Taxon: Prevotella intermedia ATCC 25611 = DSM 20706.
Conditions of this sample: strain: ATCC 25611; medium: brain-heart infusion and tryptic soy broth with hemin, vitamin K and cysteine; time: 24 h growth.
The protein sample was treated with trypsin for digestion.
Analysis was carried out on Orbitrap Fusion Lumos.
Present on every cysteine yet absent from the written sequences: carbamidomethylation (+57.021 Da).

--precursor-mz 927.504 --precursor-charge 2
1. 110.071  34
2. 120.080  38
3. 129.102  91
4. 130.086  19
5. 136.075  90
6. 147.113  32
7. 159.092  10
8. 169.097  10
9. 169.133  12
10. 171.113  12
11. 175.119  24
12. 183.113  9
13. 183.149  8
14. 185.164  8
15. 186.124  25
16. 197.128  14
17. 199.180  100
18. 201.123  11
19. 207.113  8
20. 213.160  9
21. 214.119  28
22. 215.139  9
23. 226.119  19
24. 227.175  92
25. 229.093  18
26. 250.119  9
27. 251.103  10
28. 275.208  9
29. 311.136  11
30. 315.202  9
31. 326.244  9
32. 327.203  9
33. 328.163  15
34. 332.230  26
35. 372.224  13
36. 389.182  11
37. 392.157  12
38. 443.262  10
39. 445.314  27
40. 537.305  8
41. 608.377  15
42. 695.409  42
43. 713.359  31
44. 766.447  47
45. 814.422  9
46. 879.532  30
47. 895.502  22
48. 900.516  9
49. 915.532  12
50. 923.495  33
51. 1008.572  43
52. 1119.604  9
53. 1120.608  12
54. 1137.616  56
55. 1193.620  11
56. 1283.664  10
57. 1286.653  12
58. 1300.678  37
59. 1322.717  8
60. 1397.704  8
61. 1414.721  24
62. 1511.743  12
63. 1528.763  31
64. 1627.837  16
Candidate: LIVNNYEELASYLGKK, probability 0.99
Molecular formula: C85H136N20O26
Calculated mass: 1852.9935 Da
Explained intensity: 73%
Bonds covered: 14 of 15
Observed mass: 1852.993 Da
Order taken from the database: none
Assigned peaks: 199.180 is a2; 227.175 is b2; 129.102 is y1-H2O; 136.075 is immonium Y; 1137.616 is y10; 766.447 is y7; 1008.572 is y9; 695.409 is y6; 1300.678 is y11; 147.113 is y1; 1528.763 is y13; 879.532 is y8; 214.119 is VN internal; 445.314 is y4; 332.230 is y3; 186.124 is GK internal; 1414.721 is y12; 130.086 is y1-NH3; 229.093 is NN internal; 1627.837 is y14; 608.377 is y5; 328.163 is VNN internal; 392.157 is NNY internal; 1120.608 is y10-H2O isotope; 171.113 is LG internal; 1511.743 is y13-NH3; 251.103 is SY internal; 1283.664 is y11-NH3; 327.203 is IVN internal; 275.208 is y2; 1119.604 is y10-H2O; 326.244 is b3; 213.160 is IV internal; 814.422 is y14++; 315.202 is y3-NH3; 1397.704 is y12-NH3; 537.305 is b5-NH3; 185.164 is IV-CO internal
Likely also present: ARLDAGEPLPQYFKDYPVLYAGPAK [z=3] - 372.224 is y4; 443.262 is y5; 713.359 is b7; 915.532 is y9; 923.495 is b9; 1193.620 is y11